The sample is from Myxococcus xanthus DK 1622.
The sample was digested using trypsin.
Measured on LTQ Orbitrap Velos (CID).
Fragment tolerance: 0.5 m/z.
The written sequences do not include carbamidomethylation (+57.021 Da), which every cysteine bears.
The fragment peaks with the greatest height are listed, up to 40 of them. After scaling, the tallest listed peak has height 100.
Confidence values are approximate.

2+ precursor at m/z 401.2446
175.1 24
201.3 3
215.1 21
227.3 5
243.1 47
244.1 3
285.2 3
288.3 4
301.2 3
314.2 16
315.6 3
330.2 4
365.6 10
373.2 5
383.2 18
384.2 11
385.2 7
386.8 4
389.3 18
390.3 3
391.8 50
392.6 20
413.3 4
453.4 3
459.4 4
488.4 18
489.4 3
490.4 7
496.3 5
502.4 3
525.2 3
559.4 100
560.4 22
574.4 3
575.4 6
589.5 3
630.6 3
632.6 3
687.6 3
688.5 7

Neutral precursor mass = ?
It comes to 800.475 Da, via (m/z − 1.00728) × 2.

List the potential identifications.
LEAVTLR [0.99]

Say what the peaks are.
175.1 → y1
215.1 → a2
243.1 → b2
288.3 → y2
314.2 → b3
389.3 → y3
390.3 → y3 M+1
391.8 → precursor-H2O²⁺
413.3 → b4
488.4 → y4
489.4 → y4 M+1
496.3 → b5-H2O
559.4 → y5
560.4 → y5 M+1
688.5 → y6